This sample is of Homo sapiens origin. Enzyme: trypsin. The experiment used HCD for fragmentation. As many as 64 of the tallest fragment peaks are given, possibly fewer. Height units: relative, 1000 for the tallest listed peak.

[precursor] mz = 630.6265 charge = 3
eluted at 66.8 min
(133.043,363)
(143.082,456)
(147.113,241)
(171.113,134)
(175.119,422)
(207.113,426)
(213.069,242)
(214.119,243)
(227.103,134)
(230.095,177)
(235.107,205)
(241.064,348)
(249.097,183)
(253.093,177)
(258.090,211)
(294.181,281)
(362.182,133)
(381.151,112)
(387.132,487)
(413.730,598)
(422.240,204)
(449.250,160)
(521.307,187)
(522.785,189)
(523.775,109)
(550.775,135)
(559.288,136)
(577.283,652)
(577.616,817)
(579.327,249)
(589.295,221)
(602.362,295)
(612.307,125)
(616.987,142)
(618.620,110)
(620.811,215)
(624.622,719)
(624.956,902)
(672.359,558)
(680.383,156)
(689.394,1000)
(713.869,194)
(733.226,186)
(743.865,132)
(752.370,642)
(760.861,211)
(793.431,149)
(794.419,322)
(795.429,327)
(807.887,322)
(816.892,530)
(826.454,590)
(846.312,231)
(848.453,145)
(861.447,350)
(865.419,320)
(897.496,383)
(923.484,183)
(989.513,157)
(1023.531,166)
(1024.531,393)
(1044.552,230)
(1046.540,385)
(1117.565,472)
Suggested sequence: C(+57.02)PEC(+57.02)GEIFAHSSNLLR, high
Modifications: carbamidomethylation on C1 and carbamidomethylation on C4
Formula: C79H124N24O26S2
Precursor error: +0.9 ppm
From protein: Zinc finger protein 263 (ZNF263, O14978)
Position in protein: 492-507
Taxon: Homo sapiens
Order taken from the database: G5-E6, S12-L15
Peaks accounted for:
133.043,a1
175.119,y1
227.103,PE internal
230.095,a2
258.090,b2
387.132,b3
413.730,y7++
449.250,y8++
522.785,y9++
577.283,y15+++
577.616,y15+++ iso1
579.327,y10++
602.362,y5
624.622,p-H2O+++
624.956,p-NH3+++
672.359,y12++
689.394,y6
733.226,b6
743.865,y13-NH3++
752.370,y13++
807.887,y14-H2O++
816.892,y14++
826.454,y7
846.312,b7
865.419,y15++
897.496,y8
1044.552,y9